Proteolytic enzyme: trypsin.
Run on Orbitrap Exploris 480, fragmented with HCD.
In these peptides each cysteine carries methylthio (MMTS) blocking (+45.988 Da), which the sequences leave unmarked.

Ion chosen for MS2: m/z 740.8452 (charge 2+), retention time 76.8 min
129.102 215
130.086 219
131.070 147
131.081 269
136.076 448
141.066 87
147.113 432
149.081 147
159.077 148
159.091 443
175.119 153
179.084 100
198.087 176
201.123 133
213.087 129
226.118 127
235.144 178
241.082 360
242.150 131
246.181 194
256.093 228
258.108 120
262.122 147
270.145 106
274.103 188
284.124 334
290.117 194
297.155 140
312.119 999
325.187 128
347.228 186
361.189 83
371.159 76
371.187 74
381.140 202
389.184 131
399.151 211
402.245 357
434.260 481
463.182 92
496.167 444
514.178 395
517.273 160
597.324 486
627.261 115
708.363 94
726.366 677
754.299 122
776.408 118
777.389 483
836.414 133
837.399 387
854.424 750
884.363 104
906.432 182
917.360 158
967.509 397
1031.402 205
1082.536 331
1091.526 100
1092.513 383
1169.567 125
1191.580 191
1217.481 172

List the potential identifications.
[Gln->pyro-Glu]-QEASDLQEYSTVK
Assignment confidence: 99%
Close rivals: n/a

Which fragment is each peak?
129.102 -> y1-18; 130.086 -> y1-17; 131.081 -> int AS-28; 136.076 -> imm Y; 141.066 -> int AS-18; 147.113 -> y1; 159.077 -> int AS; 201.123 -> int TV; 213.087 -> a2; 241.082 -> b2; 242.150 -> int LQ; 246.181 -> y2; 256.093 -> int ASD-18; 258.108 -> int QE; 274.103 -> int ASD; 284.124 -> a3; 312.119 -> b3; 347.228 -> y3; 381.140 -> b4-18; 399.151 -> b4; 434.260 -> y4; 496.167 -> b5-18; 514.178 -> b5; 597.324 -> y5; 627.261 -> b6; 726.366 -> y6; 836.414 -> y7-18; 837.399 -> y7-17; 854.424 -> y7; 884.363 -> b8; 967.509 -> y8; 1082.536 -> y9; 1169.567 -> y10

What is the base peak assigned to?
The ion b3 accounts for m/z 312.119: the first 3 residues (QEA), charge 1+.

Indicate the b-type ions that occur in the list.
b2, b3, b4, b5, b6 and b8.

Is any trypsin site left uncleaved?
None.